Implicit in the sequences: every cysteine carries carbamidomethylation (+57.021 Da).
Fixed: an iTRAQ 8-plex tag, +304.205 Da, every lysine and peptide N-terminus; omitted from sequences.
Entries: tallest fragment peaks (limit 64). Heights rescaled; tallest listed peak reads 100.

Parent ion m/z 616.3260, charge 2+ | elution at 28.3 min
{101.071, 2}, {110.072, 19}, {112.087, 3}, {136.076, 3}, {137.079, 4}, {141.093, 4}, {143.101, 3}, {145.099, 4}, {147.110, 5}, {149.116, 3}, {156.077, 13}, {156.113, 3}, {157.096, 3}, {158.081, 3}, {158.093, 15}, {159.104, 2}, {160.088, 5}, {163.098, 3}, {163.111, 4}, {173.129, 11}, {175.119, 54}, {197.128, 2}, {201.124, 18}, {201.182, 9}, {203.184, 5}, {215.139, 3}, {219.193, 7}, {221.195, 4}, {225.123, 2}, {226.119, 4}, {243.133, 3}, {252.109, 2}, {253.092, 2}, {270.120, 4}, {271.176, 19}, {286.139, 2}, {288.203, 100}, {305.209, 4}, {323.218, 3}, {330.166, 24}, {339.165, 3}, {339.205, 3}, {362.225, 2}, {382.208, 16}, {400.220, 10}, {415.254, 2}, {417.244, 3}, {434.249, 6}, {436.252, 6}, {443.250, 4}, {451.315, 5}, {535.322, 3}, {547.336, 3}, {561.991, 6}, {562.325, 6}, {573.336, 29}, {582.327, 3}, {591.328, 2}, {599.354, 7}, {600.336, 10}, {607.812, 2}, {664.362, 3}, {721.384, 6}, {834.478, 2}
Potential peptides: {"MVEGIQNH": "90%"}
Molecular formula: C45[13C]7H86N15[15N]O16S
Calculated monoisotopic mass: 1230.6334 Da
Error: +3.3 ppm
Share of listed intensity explained: 12%
Bonds covered: 7 of 7
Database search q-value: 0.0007
Source protein: thioredoxin-disulfide reductase (NADPH) (C7M84_005499, A0A3R7N326)
Protein's organism: Penaeus vannamei
Specificity: one end was not made by the enzyme
Peak labels:
H immonium 110.072
y1 156.077
b1 436.252
b4 721.384
y2 270.120
b2 535.322
b3 664.362
b5 834.478
y2-H2O 252.109
Q immonium 101.071
p-NH3++ 607.812
y2-NH3 253.092

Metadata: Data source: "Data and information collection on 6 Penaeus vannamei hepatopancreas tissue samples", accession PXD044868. Sample origin: Penaeus vannamei. Sample details: material: hepatopancreas; treatment: white spot syndrome virus infection; time: 12 h post infection. The proteins had been digested by trypsin. Analysis was carried out on Q Exactive HF.